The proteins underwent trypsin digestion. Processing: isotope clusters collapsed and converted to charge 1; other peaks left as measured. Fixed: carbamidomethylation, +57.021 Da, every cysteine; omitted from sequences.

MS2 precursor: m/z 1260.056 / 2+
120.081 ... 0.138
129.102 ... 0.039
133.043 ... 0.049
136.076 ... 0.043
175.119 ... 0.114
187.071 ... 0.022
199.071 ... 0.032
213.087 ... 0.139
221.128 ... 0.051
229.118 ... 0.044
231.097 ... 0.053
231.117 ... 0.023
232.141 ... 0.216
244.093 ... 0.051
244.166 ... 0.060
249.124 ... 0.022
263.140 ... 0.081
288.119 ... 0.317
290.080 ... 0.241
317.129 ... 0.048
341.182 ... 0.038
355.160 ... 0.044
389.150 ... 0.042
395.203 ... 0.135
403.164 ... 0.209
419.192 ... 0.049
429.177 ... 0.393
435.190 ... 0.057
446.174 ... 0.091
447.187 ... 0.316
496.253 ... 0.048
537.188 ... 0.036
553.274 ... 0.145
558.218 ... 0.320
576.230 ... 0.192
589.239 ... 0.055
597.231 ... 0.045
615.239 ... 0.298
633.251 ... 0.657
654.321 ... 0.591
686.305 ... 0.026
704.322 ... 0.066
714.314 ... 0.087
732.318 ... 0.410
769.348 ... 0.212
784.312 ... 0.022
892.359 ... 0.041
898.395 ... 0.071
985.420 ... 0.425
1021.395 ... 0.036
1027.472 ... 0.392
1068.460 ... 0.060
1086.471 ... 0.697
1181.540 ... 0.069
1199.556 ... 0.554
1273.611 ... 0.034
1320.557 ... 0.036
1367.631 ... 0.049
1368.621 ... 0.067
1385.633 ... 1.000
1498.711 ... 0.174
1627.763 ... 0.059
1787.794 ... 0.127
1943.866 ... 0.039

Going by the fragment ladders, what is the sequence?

The precursor sits at m/z 1260.056 with charge 2+, so the neutral mass is 2518.097 Da.

In the y series, reading runs from the C-terminus and begins at water plus a proton (19.018):
y1 175.119: +156.101 = R
y2 232.141: +57.022 = G
y3 395.203: +163.062 = Y
y4 496.253: +101.050 = T
y5 553.274: +57.021 = G
y6 654.321: +101.047 = T
y7 769.348: +115.027 = D
y8 898.395: +129.047 = E
y9 985.420: +87.025 = S
y10 1086.471: +101.051 = T
y11 1199.556: +113.085 = L/I
y12 1385.633: +186.077 = W
y13 1498.711: +113.078 = L/I
y14 1627.763: +129.052 = E
y15 1787.794: +160.031 = C(+57.02)
y17 1943.866: +156.072 = a gap that could be G + V
Remaining mass between the last y ion and MH+: 575.24 = a gap of unknown composition

For the b series, read from the N-terminus and start from a proton (1.007):
b ion 199.071: +198.064 = a gap of unknown composition
b ion 447.187: +248.116 = a gap that could be F + T
b ion 576.230: +129.043 = E
b ion 633.251: +57.021 = G
b ion 732.318: +99.067 = V
b ion 892.359: +160.041 = C(+57.02)
b ion 1021.395: +129.036 = E
b ion 1320.557: +299.162 = a gap that could be L/I + W

These singly charged ions give only part of the sequence: {198.064}{248.116}EGVCELWLTSEDTGTYGR. L = Leu or Ile.

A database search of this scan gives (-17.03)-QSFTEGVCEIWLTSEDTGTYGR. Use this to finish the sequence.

(-17.03)-QS weighs 198.064, for the gap of 198.064.
FT weighs 248.116, for the gap of 248.116.
Total: 2518.096 Da calculated, 2518.097 Da from the precursor.

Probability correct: 0.99
Peaks accounted for: y(1) 175.119; y(2) 232.141; y(3) 395.203; y(4) 496.253; y(5) 553.274; y(6) 654.321; y(7) 769.348; y(8) 898.395; y(9) 985.420; y(10) 1086.471; y(11) 1199.556; y(12) 1385.633; y(13) 1498.711; y(14) 1627.763; y(15) 1787.794; y(17) 1943.866; b(2) 199.071; b(4) 447.187; b(5) 576.230; b(6) 633.251; b(7) 732.318; b(8) 892.359; b(9) 1021.395; b(11) 1320.557; y(10)-18 1068.460; y(11)-18 1181.540; y(12)-18 1367.631; b(4)-18 429.177; b(5)-18 558.218; b(6)-18 615.239; b(7)-18 714.314; a(4) 419.192; a(7) 704.322; internal EG 187.071; internal TE-18 213.087; internal FT-28 221.128; internal TE 231.097; internal FT 249.124; internal TEG 288.119; internal CE 290.080; internal GVC 317.129; internal VCE 389.150; internal CEI 403.164; internal FTEG 435.190; internal EGVC 446.174; imm(F) 120.081; imm(C(cam)) 133.043; imm(Y) 136.076